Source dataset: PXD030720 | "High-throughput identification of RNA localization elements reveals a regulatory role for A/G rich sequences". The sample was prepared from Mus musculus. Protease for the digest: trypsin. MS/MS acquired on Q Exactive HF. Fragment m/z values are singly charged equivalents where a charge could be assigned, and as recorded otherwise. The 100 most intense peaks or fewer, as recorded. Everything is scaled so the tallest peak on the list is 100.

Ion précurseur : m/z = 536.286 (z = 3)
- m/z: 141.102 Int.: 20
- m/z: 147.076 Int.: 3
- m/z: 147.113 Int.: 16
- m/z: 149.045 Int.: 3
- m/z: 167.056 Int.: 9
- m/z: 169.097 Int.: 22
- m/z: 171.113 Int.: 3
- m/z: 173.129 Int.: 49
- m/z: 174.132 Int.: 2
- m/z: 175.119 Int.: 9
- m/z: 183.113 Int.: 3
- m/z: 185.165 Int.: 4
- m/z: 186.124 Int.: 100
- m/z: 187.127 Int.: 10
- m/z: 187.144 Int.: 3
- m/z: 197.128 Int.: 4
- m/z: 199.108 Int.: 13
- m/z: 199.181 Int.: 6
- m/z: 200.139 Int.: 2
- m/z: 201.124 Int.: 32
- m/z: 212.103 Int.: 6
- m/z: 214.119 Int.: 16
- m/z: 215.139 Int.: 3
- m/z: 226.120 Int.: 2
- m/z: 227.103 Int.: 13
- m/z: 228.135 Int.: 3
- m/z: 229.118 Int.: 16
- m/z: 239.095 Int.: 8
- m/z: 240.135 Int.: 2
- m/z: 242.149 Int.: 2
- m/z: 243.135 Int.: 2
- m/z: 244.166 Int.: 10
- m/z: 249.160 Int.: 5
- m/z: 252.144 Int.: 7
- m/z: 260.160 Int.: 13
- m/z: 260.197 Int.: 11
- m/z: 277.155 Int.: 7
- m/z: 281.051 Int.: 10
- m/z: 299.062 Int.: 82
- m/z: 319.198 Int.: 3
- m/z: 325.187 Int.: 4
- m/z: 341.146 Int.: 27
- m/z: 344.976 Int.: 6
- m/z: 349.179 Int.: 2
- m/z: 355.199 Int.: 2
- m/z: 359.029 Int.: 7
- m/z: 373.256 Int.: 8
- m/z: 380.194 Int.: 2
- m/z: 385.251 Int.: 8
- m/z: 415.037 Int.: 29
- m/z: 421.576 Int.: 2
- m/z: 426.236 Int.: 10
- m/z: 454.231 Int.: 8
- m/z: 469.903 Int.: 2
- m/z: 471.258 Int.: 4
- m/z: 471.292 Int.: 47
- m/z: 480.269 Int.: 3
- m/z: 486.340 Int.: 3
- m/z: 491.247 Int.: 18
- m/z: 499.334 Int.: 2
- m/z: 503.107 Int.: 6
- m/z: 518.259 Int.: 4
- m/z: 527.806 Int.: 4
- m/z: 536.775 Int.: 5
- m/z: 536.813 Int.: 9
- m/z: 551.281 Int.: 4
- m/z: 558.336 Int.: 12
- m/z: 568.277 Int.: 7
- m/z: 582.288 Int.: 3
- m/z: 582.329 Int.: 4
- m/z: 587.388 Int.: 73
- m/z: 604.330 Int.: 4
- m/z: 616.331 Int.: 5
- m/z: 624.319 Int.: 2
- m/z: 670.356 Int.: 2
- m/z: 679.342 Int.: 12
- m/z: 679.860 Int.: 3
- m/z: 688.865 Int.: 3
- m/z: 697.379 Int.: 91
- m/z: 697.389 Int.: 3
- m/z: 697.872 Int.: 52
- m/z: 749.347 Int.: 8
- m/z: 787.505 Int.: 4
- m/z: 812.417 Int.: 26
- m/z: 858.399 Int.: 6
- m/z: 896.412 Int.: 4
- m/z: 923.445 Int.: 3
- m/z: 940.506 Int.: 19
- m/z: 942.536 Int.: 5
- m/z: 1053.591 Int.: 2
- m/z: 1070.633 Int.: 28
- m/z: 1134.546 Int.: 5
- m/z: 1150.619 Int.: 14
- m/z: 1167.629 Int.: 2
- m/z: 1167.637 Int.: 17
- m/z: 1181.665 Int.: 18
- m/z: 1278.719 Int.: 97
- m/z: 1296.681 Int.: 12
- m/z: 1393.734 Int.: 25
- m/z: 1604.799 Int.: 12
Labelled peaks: {"186.12": "a2", "471.29": "y4", "341.15": "int(PEN)", "812.42": "y7", "1393.73": "y12", "940.51": "y8", "1167.64": "y10", "147.11": "y1", "214.12": "b2", "1150.62": "y10-NH3", "1296.68": "y11", "260.20": "y2", "187.13": "a2 M+1", "454.23": "int(PENL)", "471.26": "int(NLKD)", "325.19": "int(PNI)", "551.28": "int(PEPNI)", "582.33": "y5-H2O", "697.39": "y6", "1053.59": "y9"}
Top candidate: NVPENLKDPEPNIK
Probability correct: 0.99
Modified residues: none; Calculated mass: 1605.8362 Da; Cleavages seen: 10 of 13; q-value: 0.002; Protein match: Microtubule-associated protein 1B (Map1b, P14873); Location: 360-373; Taxon: Mus musculus; Neutral mass: 1605.836 Da